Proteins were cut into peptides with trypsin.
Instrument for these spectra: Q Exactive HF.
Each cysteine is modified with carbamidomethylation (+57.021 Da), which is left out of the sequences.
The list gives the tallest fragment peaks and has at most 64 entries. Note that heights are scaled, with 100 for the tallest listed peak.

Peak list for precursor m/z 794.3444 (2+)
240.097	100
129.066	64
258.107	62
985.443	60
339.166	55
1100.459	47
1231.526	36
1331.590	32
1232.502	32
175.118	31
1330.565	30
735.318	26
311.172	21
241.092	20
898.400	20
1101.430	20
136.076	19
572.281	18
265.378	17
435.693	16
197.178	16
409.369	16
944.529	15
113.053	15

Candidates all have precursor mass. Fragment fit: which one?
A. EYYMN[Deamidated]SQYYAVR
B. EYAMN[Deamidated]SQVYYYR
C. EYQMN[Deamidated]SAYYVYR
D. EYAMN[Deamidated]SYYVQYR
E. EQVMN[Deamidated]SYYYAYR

Answer: E, EQVMN[Deamidated]SYYYAYR. The number of matched b and y ions is 1 for A, 1 for B, 1 for C, 1 for D and 8 for E.

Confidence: almost certain
Marked peaks: Y immonium = 136.076 | y1 = 175.118 | b2-H2O = 240.097 | b2 = 258.107 | b3-H2O = 339.166 | y4 = 572.281 | y6 = 898.400 | y7 = 985.443 | y8 = 1100.459 | y9 = 1231.526 | b10-H2O = 1232.502 | y10 = 1330.565